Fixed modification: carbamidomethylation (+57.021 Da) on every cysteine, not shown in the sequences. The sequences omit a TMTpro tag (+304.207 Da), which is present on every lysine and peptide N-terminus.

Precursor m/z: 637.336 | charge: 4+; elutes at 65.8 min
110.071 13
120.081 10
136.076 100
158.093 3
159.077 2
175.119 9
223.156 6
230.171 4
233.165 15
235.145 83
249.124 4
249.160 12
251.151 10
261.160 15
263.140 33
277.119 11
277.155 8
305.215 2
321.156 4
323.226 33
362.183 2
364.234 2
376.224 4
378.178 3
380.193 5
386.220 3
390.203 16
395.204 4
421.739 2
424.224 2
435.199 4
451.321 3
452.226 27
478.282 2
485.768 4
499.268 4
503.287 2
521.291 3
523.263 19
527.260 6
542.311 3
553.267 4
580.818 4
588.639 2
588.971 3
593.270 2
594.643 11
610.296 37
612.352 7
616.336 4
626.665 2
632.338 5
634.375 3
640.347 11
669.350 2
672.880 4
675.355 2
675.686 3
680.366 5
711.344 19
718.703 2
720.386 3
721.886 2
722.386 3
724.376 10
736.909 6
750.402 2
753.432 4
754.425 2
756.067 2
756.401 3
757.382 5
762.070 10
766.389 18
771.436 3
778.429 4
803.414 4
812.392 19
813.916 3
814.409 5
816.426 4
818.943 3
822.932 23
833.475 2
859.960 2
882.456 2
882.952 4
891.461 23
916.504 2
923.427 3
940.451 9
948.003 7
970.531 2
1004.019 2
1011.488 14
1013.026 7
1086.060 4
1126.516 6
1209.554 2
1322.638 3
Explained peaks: 175.119 = y1 +R, 395.204 = y3 +GY, 452.226 = y4 +G, 523.263 = y5 +A, 610.296 = y6 +S, 711.344 = y7 +T, 812.392 = y8 +T, 940.451 = y9 +Q, 1011.488 = y10 +A, 1126.516 = y11 +D, 158.093 = y1-NH3, 321.156 = y2-NH3, 378.178 = y3-NH3, 435.199 = y4-NH3, 593.270 = y6-NH3, 923.427 = y9-NH3, 1209.554 = y12-H2O, 1322.638 = y13-H2O, 1004.019 = b15-NH3++, 362.183 = internal ELH-H2O, 364.234 = internal LHI, 380.193 = internal ELH, 390.203 = internal LFE, 424.224 = internal YLF, 503.287 = internal LFEL, 527.260 = internal FELH, 553.267 = internal YLFE, 110.071 = imm. H, 120.081 = imm. F, 136.076 = imm. Y, 305.215 = tag ion
Peptide call: VYLFELHITDAQTTSAGGYR 0.99
Formula: C109[13C]7H177N27[15N]2O35
Explained intensity: 41%
Backbone bonds with an ion: 10 of 19
Protein: Myosin-binding protein C, cardiac-type (Mybpc3, O70468)
Residues: 217-236
Observed mass: 2545.315 Da

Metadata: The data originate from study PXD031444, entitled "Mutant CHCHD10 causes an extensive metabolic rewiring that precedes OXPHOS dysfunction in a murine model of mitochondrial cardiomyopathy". Source species: Mus musculus. Sample conditions: material: heart. Proteolytic enzyme: trypsin. Acquisition: HCD on Orbitrap Fusion Lumos.